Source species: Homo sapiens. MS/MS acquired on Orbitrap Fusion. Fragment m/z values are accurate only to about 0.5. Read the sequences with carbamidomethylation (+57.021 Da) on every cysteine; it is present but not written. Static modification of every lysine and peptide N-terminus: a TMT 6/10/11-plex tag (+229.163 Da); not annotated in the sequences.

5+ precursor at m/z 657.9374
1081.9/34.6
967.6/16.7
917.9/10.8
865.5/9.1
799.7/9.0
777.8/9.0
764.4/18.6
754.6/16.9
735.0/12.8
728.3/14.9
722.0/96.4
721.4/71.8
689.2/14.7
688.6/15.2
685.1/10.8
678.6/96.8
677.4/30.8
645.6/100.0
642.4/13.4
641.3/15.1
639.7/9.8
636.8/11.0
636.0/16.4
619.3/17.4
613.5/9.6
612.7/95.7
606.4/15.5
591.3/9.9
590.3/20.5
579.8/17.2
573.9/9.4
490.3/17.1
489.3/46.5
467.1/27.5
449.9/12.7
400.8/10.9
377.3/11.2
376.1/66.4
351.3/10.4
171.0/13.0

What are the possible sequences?
APS(ph)PHVVQENLHSEVVEVCTSSTLK
Confidence in the match: high, 99%
Alternatives: -

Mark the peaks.
645.6  b15+++ or b16-H3PO4+++
612.7  b15-H3PO4+++ or b14+++
721.4  b17+++ or y17+++
376.1  y1
489.3  y2
1081.9  b17++ or b18-H3PO4++
677.4  y4
467.1  b3-H3PO4
590.3  y3
764.4  y5
490.3  y2 isotope
754.6  b18+++
967.6  b15++
636.0  b10-H3PO4++
449.9  b6++
377.3  y1 isotope
917.9  b14++
685.1  b10++
351.3  b5-H3PO4++
591.3  y3 isotope
865.5  y6

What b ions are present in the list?
b6, b10, b14, b15 and b18.

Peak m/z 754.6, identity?
You are looking at b18+++ at m/z 754.6, which corresponds to the first 18 residues (APSPHVVQENLHSEVVEV), charge 3+.